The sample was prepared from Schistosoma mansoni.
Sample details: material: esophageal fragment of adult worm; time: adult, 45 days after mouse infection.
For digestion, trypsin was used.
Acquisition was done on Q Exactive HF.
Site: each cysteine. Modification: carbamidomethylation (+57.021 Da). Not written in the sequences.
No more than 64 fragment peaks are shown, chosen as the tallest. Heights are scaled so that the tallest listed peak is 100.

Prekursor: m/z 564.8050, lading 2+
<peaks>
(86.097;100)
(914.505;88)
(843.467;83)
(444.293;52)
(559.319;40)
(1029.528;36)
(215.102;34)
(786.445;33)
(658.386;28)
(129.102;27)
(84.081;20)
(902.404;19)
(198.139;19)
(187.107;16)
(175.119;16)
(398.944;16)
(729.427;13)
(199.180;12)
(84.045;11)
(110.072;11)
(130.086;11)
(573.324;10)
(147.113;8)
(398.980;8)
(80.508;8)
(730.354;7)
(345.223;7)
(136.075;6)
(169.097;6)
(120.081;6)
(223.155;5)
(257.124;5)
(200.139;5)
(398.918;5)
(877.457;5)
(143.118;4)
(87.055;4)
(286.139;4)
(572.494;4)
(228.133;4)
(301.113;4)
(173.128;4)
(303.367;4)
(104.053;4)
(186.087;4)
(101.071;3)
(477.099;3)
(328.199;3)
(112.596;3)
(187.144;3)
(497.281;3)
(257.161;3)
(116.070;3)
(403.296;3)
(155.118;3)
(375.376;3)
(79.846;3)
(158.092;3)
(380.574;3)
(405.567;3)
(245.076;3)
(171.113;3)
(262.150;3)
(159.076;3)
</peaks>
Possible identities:
* VDAGGAVDVGLR [firm, 99%]
Molecular formula: C47H81N15O17
Precursor mass error: +1.7 ppm
Share of listed intensity explained: 67%
Backbone bonds with an ion: 10 of 11
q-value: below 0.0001
Order taken from the database: G10-L11
Identified fragments: 175.119 y1 +R, 345.223 y3 +GL, 444.293 y4 +V, 559.319 y5 +D, 658.386 y6 +V, 729.427 y7 +A, 786.445 y8 +G, 843.467 y9 +G, 914.505 y10 +A, 1029.528 y11 +D, 215.102 b2 +VD, 286.139 b3 +A, 158.092 y1-NH3, 328.199 y3-NH3, 187.107 a2, 143.118 AV-CO internal, 171.113 AV internal, 186.087 AGG internal, 228.133 GAV internal, 257.124 AGGA internal, 301.113 DAGG internal, 86.097 Imm-L/I